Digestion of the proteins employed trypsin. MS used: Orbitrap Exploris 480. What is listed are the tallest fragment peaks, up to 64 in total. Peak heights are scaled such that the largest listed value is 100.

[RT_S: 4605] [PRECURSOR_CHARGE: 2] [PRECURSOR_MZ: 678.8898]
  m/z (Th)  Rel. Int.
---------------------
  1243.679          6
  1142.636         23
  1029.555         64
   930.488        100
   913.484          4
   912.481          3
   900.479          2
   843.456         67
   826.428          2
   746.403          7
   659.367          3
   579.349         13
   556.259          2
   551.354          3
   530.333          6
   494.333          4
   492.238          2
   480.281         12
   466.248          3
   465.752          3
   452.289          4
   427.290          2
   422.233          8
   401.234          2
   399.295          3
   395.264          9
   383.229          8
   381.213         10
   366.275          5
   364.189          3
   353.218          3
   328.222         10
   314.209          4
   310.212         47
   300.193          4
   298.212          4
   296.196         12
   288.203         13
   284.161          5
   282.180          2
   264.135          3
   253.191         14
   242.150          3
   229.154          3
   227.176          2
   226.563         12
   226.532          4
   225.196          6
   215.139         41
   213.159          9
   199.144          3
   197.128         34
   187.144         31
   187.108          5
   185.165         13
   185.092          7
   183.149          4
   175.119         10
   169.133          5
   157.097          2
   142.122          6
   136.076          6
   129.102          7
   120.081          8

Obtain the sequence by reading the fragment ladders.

At charge 2+, a precursor m/z of 678.8898 gives a neutral mass of 1355.765 Da.

y series, reading in from the C-terminus, initial value water plus a proton (19.018):
y1 175.119: +156.101 = R
y2 288.203: +113.084 = L/I
y4 530.333: +242.130 = perhaps E + L/I, or K + N (order unknown)
y5 659.367: +129.034 = E
y6 746.403: +87.036 = S
y7 843.456: +97.053 = P
y8 930.488: +87.032 = S
y9 1029.555: +99.067 = V
y10 1142.636: +113.081 = L/I
y11 1243.679: +101.043 = T
How far from the last y ion to MH+? 113.09 = L/I

Series: b; read from: N-terminus; start: a proton (1.007):
b2 215.139: +214.132 = perhaps L/I + T (order unknown)
b3 328.222: +113.083 = L/I
b4 427.290: +99.068 = V

What the steps support is LTLVSPSE{242.130}LR; they leave the rest open. I and L are not distinguished.

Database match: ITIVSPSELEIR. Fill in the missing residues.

242.130: LE, 242.127 by calculation
Its calculated mass is 1355.766 Da, and the precursor gives 1355.765.

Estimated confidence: almost certain
Fragment annotation:
157.097 int. SP-CO
175.119 y1+
185.092 int. SP
185.165 int. IV-CO
187.108 int. VS
187.144 a2+
197.128 b2-H2O+
213.159 int. IV
215.139 b2+
282.180 int. IVS-H2O
284.161 int. VSP
288.203 y2+
296.196 int. TIV-H2O
300.193 int. IVS
310.212 b3-H2O+
314.209 int. TIV
328.222 b3+
399.295 a4+
422.233 y7++
427.290 b4+
465.752 y8++
530.333 y4+
556.259 int. PSELE
659.367 y5+
746.403 y6+
826.428 y7-NH3+
843.456 y7+
912.481 y8-H2O+
913.484 y8-H2O+ 13C
930.488 y8+
1029.555 y9+
1142.636 y10+
1243.679 y11+